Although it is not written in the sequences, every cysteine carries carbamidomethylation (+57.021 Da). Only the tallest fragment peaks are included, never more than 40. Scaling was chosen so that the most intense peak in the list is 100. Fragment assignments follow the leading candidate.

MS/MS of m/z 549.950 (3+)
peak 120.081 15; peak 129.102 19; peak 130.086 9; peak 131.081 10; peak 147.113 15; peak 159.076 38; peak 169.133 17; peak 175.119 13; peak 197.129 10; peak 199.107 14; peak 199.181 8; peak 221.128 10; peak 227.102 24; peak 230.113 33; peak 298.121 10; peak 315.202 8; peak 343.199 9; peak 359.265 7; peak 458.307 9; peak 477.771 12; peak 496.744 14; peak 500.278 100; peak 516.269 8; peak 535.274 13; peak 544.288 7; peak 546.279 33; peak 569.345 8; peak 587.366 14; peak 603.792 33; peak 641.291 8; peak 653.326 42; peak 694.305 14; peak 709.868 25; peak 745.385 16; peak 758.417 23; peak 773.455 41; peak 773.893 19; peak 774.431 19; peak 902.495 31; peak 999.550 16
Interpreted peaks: 175.12 -> y1 +R | 458.31 -> y4 +LLG | 758.42 -> y7 +GNE | 477.77 -> y9++ +PV | 603.79 -> y11++ +D(+37.95)V | 653.33 -> y12++ +V | 709.87 -> y13++ +I | 745.39 -> y14++ +A | 773.89 -> y15++ +G | 516.27 -> y15+++ | 159.08 -> b2 +TG | 230.11 -> b3 +A | 343.20 -> b4 +I | 694.31 -> b7 +VD(+37.95)V | 569.35 -> y5-H2O | 131.08 -> a2 | 315.20 -> a4
Sequences that fit: {"TGAIVDVPVGNELLGR plus a calcium ion in place of two protons (+37.947 Da), site not determined": "90%"}
Taxon: Nasonia vitripennis

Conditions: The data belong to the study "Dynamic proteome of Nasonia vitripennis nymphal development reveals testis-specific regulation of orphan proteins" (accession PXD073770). Organism of origin: Nasonia vitripennis. Proteins were subjected to digestion with trypsin. Data acquired on Q Exactive HF.